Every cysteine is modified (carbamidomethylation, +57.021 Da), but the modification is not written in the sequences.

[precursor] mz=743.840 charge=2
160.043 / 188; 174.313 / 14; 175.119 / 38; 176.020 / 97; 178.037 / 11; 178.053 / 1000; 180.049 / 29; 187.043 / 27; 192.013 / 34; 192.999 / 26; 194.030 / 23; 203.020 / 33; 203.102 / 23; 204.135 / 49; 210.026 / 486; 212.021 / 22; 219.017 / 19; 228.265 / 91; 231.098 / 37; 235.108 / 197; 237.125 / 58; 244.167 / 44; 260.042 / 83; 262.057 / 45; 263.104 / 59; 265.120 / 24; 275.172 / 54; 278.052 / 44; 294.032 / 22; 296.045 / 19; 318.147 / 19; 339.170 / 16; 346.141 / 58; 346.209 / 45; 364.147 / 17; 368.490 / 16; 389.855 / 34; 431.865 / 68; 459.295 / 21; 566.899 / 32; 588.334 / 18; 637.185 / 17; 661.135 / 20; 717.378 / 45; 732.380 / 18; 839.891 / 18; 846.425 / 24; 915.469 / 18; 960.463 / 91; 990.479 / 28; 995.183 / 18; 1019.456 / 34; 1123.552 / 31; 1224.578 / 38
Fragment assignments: 204.135 is y2, 235.108 is a2, 263.104 is b2, 275.172 is y3, 346.141 is b3-H2O, 346.209 is y4, 364.147 is b3, 459.295 is y5, 588.334 is y6, 717.378 is y7, 846.425 is y8, 960.463 is y9, 1224.578 is y11
Candidate peptides:
1. DFTYNEEELAAGK (almost certain, 99%)
PTMs: none
Molecular formula: C65H95N15O25
Intensity explained: 20%
Bond coverage: 10 of 12
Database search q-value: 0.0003
Observed mass: 1485.665 Da
Order taken from the database: D1-F2, G12-K13

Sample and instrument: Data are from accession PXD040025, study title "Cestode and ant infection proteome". organism=Temnothorax nylanderi. Digestion enzyme: trypsin. Note that the data were acquired on Q Exactive HF with HCD fragmentation.